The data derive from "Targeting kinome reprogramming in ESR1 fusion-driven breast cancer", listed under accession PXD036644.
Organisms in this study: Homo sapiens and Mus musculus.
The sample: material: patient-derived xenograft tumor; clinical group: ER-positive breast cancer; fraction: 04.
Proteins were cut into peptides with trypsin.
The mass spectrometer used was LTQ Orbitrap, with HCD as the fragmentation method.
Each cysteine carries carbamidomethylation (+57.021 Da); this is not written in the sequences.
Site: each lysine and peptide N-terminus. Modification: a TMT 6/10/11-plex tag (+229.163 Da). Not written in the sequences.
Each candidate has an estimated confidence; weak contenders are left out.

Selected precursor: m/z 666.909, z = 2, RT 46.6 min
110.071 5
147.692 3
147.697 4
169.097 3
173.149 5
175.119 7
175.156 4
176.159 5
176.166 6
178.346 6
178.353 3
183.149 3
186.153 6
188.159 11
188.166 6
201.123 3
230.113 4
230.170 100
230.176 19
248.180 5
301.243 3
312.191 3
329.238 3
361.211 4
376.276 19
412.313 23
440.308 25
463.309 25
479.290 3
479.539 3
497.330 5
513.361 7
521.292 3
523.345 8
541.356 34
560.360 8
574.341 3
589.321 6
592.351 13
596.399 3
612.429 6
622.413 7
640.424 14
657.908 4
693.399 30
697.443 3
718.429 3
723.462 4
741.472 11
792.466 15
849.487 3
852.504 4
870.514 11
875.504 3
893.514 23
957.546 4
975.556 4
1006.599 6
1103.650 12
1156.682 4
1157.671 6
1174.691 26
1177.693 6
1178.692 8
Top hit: PITVTESK, high
Modified residues: only the fixed ones; Molecular formula: C54[13C]8H107N11[15N]2O18; Monoisotopic mass: 1331.8066 Da; Intensity explained: 64%; Cleavages seen: 7 of 7; Order not shown by the fragments: none
Peak assignments: 201.123 = int. TV, 230.170 = tag ion, 376.276 = y1, 412.313 = a2, 440.308 = b2, 463.309 = y2, 513.361 = a3, 523.345 = b3-H2O, 541.356 = b3, 574.341 = y3-H2O, 592.351 = y3, 612.429 = a4, 622.413 = b4-H2O, 640.424 = b4, 657.908 = parent-H2O++, 693.399 = y4, 723.462 = b5-H2O, 741.472 = b5, 792.466 = y5, 852.504 = b6-H2O, 870.514 = b6, 875.504 = y6-H2O, 893.514 = y6, 957.546 = b7, 1006.599 = y7